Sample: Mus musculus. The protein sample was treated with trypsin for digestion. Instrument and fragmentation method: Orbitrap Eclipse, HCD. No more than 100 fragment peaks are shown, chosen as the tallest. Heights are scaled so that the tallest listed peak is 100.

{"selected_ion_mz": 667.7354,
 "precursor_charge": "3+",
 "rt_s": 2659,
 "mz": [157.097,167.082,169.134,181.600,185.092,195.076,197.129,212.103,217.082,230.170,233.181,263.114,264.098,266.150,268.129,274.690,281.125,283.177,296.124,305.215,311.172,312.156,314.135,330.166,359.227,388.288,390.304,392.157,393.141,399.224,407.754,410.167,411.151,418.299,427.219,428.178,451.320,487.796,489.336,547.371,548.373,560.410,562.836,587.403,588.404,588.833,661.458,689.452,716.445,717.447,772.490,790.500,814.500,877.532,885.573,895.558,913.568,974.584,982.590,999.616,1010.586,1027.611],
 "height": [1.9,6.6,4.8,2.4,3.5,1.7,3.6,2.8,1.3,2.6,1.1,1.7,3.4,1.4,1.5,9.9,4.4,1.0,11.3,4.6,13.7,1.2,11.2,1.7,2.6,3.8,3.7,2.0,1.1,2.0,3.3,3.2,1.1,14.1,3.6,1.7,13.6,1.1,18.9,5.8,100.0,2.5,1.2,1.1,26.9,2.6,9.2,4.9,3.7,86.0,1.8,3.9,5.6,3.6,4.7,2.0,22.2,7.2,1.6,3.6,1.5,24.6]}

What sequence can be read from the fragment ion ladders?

Precursor neutral mass is 2000.184 Da (m/z 667.7354, charge state 3+).

y series from the C-terminal end, starting value H2O + H+ (19.018):
y1 451.320: +432.302 = K(+304.21)
y2 548.373: +97.053 = P
y3 661.458: +113.085 = L/I
y4 790.500: +129.042 = E
y5 877.532: +87.032 = S
y6 974.584: +97.052 = P
Interval from the last y ion to the full peptide (MH+): 1026.61 = a gap of unknown composition

In the b series, reading runs from the N-terminus and begins at a proton (1.007):
b1 418.299: +417.292 = L/I with the terminal +304.21
b2 489.336: +71.037 = A
b3 588.404: +99.068 = V
b4 717.447: +129.043 = E
b5 814.500: +97.053 = P
b6 913.568: +99.068 = V
b7 1027.611: +114.043 = N

For the matched peptide, [TMTpro]-IAVEPVNPSELPK[TMTpro], the calculated mass is 2000.180 Da. These steps cannot tell L from I.

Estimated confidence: firm
Annotated peaks: 157.097 internal-PS-CO, 167.082 internal-PS-H2O, 169.134 internal-PV-CO, 185.092 internal-PS, 197.129 internal-PV, 212.103 internal-NP, 217.082 internal-SE, 274.690 y2^2, 296.124 internal-PSE-H2O, 305.215 tag ion, 311.172 internal-PVN, 312.156 internal-SEL-H2O, 314.135 internal-PSE, 330.166 internal-SEL, 390.304 a1, 418.299 b1, 427.219 internal-PSEL, 428.178 internal-NPSE, 451.320 y1, 487.796 y6^2, 489.336 b2, 548.373 y2, 560.410 a3, 588.404 b3, 661.458 y3, 689.452 a4, 717.447 b4, 772.490 y4-H2O, 790.500 y4, 814.500 b5, 877.532 y5, 885.573 a6, 895.558 b6-H2O, 913.568 b6, 974.584 y6, 999.616 a7, 1010.586 b7-NH3, 1027.611 b7